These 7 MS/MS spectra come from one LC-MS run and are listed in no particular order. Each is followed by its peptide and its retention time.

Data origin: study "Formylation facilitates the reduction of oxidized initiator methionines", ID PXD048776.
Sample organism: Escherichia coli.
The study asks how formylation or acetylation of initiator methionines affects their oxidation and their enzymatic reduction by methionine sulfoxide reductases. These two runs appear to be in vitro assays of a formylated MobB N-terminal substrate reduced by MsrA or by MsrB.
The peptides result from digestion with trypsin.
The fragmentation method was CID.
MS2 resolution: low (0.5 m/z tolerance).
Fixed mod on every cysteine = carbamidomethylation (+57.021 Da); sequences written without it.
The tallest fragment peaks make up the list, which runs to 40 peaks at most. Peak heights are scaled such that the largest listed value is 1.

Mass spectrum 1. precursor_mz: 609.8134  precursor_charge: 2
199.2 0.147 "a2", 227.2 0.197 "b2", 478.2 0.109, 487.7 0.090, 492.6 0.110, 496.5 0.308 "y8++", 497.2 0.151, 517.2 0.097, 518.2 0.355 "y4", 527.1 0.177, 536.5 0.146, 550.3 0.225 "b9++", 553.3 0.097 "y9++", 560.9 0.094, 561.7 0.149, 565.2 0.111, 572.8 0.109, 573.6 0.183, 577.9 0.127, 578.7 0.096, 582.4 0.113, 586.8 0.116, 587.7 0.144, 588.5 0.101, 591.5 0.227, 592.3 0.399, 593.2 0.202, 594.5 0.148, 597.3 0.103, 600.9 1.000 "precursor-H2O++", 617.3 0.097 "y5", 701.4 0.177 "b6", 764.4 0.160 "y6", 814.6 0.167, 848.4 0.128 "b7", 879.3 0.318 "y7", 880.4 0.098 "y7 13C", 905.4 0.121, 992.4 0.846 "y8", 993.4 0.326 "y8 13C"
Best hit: IILDM(+15.99)VFNHT, probability 99%
Eluted at 75.7 min

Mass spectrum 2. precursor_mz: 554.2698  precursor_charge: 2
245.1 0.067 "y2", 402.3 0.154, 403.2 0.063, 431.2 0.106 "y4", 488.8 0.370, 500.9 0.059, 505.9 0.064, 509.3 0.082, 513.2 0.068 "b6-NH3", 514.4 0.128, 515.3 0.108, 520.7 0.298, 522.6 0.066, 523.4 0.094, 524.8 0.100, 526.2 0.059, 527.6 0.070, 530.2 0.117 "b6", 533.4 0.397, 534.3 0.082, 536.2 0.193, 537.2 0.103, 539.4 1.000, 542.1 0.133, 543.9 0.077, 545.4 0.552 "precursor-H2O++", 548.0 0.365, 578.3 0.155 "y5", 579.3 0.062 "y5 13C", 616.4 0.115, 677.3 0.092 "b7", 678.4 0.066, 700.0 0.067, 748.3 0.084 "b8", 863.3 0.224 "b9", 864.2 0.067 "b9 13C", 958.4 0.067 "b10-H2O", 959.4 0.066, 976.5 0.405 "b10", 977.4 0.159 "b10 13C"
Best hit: EASAGNFADLL, probability 99%
Eluted at 91.6 min

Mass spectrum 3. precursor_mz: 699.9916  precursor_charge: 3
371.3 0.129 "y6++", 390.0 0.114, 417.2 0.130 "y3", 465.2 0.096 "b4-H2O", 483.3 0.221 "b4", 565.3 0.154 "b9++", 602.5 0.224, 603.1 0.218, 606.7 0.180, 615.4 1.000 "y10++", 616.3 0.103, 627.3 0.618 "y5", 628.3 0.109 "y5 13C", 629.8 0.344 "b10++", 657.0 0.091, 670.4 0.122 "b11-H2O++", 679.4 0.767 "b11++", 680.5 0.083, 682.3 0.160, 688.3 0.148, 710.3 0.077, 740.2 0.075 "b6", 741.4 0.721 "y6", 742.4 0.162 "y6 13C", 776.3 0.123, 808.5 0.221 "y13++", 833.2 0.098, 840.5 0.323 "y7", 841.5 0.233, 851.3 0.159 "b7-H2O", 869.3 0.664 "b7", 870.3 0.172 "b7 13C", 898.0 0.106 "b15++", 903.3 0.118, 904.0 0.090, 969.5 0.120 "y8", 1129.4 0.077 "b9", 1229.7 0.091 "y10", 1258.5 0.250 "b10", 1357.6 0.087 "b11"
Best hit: M(+15.99)FSTPCEPYEVNPILER, probability 99%
Eluted at 74.0 min

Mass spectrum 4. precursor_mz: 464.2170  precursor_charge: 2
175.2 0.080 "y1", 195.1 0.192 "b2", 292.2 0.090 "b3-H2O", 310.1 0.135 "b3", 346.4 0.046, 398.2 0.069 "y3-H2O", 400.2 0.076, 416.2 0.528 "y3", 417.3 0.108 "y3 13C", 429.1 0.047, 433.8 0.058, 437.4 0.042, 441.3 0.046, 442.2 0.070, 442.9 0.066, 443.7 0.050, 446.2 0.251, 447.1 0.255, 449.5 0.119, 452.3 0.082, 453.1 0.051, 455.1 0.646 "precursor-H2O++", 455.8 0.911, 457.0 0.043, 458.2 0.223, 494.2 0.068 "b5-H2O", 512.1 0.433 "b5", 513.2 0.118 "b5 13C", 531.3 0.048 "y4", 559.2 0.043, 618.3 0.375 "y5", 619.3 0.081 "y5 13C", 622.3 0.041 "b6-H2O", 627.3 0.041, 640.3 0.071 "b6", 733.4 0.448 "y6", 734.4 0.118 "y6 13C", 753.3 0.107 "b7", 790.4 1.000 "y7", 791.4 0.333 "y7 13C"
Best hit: HGDSDQLR, probability 99%
Eluted at 16.8 min

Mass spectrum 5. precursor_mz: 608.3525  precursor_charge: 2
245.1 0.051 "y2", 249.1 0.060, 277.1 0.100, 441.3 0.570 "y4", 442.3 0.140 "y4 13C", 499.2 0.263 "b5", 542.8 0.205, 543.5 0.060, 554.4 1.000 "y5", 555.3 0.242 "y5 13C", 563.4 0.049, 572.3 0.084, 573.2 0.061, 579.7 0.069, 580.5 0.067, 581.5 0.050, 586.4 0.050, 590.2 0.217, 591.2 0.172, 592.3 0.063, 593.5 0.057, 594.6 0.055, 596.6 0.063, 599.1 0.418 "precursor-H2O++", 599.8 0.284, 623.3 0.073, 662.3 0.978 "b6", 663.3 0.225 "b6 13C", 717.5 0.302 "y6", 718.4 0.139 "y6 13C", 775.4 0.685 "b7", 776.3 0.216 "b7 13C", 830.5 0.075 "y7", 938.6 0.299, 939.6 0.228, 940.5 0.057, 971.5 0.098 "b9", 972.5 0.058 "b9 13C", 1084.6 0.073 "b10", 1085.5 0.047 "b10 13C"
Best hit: GAEQIYIPVLI, probability 99%
Eluted at 112.6 min

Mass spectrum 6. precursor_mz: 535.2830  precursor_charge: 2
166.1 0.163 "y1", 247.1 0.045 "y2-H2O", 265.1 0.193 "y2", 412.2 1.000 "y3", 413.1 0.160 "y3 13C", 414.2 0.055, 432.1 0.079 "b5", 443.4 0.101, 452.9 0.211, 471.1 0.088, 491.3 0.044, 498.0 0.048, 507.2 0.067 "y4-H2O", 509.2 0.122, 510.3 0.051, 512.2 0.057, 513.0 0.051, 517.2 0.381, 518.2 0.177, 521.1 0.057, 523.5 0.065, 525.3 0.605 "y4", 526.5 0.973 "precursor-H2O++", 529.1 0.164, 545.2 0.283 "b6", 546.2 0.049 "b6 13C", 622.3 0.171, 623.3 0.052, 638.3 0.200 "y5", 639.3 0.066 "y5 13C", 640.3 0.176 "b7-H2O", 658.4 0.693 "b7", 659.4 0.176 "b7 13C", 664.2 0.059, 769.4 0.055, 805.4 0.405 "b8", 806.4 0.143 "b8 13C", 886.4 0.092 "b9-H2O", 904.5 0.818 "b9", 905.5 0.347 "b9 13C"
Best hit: VSTGSLIM(+15.99)VF, probability 99%
Eluted at 93.0 min

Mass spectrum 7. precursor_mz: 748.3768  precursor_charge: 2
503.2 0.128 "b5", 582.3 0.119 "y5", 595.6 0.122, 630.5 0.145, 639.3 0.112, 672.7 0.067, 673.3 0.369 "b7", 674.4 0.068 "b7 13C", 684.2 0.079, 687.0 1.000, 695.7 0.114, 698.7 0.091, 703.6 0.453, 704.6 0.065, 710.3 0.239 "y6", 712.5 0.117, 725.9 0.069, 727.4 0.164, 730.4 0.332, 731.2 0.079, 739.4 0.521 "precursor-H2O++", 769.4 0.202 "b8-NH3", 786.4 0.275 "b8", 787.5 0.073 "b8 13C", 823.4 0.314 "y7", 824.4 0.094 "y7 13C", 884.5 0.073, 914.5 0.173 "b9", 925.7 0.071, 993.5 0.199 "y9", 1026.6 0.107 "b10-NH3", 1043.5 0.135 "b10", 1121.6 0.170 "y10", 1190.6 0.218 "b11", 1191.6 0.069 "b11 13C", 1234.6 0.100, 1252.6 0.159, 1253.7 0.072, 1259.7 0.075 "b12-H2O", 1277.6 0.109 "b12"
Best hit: AGM(+15.99)VQGLLQEFSLS, probability 99%
Eluted at 103.8 min